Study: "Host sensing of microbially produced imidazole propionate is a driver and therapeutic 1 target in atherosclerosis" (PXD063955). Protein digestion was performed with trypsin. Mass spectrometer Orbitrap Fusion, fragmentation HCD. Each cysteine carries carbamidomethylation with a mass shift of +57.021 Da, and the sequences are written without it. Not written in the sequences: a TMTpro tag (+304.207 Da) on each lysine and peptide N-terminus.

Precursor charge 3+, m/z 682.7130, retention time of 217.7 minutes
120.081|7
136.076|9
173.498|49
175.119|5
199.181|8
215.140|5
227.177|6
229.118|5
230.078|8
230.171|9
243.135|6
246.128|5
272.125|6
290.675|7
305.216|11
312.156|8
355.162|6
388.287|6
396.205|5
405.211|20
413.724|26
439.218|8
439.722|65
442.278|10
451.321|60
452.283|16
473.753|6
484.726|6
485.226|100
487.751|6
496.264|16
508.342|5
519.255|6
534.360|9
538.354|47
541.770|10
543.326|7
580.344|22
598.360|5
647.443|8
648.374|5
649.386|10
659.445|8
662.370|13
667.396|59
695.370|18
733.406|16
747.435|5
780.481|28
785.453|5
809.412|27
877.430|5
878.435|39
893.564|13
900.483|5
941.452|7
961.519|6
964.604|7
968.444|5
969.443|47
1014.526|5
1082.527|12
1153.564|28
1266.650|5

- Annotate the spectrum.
  120.08 → Imm-F
199.18 → LL-CO internal
215.14 → LE-CO internal
227.18 → LL internal
230.08 → DN internal
243.14 → LE internal
305.22 → whole tag
451.32 → y1
452.28 → b1
538.35 → y2
580.34 → b2
649.39 → y3-H2O
667.40 → y3
695.37 → b3
780.48 → y4
809.41 → b4
893.56 → y5
941.45 → a5
964.60 → y6
969.44 → b5
1082.53 → b6
1153.56 → b7
1266.65 → b8

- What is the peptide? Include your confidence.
  1. FQDNCLALLESK	high, 99%

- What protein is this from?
  Small kinetochore-associated protein (Knstrn, Q9D9Z1), residues 210 to 221.

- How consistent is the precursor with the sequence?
  From the calculated m/z, 682.7110, an error of +2.9 ppm follows.

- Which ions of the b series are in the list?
  b1, b2, b3, b4, b5, b6, b7 and b8.